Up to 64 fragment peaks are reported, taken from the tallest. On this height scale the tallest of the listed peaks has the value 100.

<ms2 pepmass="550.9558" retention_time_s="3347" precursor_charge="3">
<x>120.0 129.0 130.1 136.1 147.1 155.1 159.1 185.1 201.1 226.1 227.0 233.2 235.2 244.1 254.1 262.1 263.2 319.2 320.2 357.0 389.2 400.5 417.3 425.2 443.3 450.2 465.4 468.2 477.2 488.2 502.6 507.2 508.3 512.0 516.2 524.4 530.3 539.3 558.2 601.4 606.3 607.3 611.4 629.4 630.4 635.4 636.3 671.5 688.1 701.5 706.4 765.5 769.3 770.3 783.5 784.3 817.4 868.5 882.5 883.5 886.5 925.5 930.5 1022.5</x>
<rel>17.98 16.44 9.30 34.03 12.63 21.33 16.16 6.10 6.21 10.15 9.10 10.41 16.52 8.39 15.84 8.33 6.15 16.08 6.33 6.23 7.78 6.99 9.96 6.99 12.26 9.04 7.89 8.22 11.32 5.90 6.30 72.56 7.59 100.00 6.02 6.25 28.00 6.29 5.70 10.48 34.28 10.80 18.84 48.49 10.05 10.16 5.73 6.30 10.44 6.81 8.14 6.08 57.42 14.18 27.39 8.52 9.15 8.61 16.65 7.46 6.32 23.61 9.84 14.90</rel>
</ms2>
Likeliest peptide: KGGTVSVPGVYVGMGDK
Conf.: very strong, 99%
Mods: none
Formula: C72H119N19O23S
Calculated monoisotopic mass: 1649.8447 Da
Bond coverage: 12 of 16
Measured neutral mass: 1649.846 Da
Ion assignments:
147.1 → y1
262.1 → y2
319.2 → y3
450.2 → y4
507.2 → y5
254.1 → y5^2
606.3 → y6
769.3 → y7
868.5 → y8
925.5 → y9
1022.5 → y10
512.0 → y10^2
443.3 → b5
530.3 → b6
629.4 → b7
783.5 → b9
882.5 → b10
129.0 → y1-H2O
244.1 → y2-H2O
425.2 → b5-H2O
611.4 → b7-H2O
765.5 → b9-H2O
601.4 → b13^2 or a7
136.1 → immonium Y
508.3 → y5 iso1
607.3 → y6 iso1
630.4 → b7 iso1
770.3 → y7 iso1
784.3 → b9 iso1
883.5 → b10 iso1

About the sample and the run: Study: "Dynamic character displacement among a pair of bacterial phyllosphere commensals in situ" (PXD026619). Species listed for the study: Rhizobium sp. Leaf68 and Sphingomonas sp. Leaf257. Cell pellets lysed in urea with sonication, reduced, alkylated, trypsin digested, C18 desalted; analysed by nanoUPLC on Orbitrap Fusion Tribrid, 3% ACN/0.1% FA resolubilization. The digesting enzyme was trypsin. The spectra come from Orbitrap Fusion, and fragmentation was by HCD. The fragment scans are low resolution (about ±0.5 m/z).